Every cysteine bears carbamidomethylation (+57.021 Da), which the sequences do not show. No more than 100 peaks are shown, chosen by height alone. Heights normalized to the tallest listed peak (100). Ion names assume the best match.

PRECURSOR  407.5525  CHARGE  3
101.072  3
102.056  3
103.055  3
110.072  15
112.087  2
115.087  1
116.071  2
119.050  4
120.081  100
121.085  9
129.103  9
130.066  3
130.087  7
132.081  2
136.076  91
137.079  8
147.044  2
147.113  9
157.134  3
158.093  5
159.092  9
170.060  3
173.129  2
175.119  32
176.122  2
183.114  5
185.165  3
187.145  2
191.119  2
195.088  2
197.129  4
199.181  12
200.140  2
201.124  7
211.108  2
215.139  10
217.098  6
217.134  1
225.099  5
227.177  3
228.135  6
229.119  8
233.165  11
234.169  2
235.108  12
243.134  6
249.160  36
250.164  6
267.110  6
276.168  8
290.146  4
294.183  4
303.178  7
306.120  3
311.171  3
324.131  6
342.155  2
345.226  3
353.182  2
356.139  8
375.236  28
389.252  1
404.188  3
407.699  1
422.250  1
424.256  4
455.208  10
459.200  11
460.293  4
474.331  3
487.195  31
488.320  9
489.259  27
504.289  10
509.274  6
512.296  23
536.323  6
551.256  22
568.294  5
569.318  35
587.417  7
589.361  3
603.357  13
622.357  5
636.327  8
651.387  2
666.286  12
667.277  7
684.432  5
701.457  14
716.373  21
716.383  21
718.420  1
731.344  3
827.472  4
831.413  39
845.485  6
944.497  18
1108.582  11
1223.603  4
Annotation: 175.119 y1 +R, 276.168 y2 +T, 375.236 y3 +V, 512.296 y4 +H, 569.318 y5 +G, 716.383 y6 +F, 831.413 y7 +D, 944.497 y8 +L, 158.093 y1-NH3, 249.160 a2, 173.129 VT-CO internal, 183.114 VT-H2O internal, 195.088 GH internal, 199.181 IL-CO internal, 201.124 VT internal, 227.177 IL internal, 229.119 LD internal, 342.155 FGH internal, 110.072 immonium H, 112.087 immonium R-NH3, 120.081 immonium F, 136.076 immonium Y, 121.085 immonium F M+1, 137.079 immonium Y M+1, 176.122 y1 M+1, 250.164 a2 M+1
Match: YILDFGHVTR - 99%
Precursor mass error: +0.6 ppm
Intensity explained: 53%
Bond coverage: 8 of 9
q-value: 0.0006
From protein: Uncharacterized protein (Tb06.5F5.940, Q583L9)
Location: 1398-1407
Protein's organism: Trypanosoma brucei
Measured neutral mass: 1219.636 Da

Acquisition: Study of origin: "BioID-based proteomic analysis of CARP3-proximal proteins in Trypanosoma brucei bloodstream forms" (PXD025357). The sample derives from Trypanosoma brucei. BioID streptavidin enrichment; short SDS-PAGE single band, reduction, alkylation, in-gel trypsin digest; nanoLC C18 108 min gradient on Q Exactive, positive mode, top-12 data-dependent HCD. Experimental condition: material: cells; time: bloodstream form. The proteins underwent trypsin digestion. Spectrometer: Q Exactive. Processing: isotope clusters collapsed and converted to charge 1; other peaks left as measured.